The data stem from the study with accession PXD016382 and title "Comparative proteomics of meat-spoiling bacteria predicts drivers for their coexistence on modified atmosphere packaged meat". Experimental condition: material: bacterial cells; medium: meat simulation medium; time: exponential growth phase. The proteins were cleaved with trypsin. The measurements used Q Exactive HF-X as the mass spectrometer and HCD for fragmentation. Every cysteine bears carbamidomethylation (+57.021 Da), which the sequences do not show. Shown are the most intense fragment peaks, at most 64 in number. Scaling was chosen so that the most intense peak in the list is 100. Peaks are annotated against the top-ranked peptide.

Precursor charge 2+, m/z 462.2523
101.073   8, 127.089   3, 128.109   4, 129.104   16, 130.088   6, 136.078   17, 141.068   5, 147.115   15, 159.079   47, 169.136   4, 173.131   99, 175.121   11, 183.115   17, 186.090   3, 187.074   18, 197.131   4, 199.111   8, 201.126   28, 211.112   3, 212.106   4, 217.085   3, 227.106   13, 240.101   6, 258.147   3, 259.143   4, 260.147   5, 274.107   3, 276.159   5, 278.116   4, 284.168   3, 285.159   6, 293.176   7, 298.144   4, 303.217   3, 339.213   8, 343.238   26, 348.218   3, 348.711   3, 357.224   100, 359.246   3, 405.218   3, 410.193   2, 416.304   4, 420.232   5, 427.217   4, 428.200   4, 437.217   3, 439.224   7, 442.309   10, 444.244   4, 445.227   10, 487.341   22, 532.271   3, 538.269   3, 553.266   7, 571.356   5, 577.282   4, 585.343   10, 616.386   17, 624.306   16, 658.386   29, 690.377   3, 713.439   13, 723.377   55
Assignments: 147.115 (y1 +K) | 276.159 (y2 +E) | 439.224 (y3 +Y) | 553.266 (y4 +N) | 624.306 (y5 +A) | 723.377 (y6 +V) | 201.126 (b2 +TV) | 129.104 (y1-18) | 130.088 (y1-17) | 258.147 (y2-18) | 183.115 (b2-18) | 173.131 (a2) | 285.159 (VAN internal) | 136.078 (Imm-Y)
Match: TVVANYEK
Probability correct: 99%
Mods: none
Chemical formula: C41H66N10O14
Theoretical neutral mass: 922.4760 Da
Error: +15.2 ppm
Explained intensity: 39%
Backbone bonds with an ion: 6 of 7
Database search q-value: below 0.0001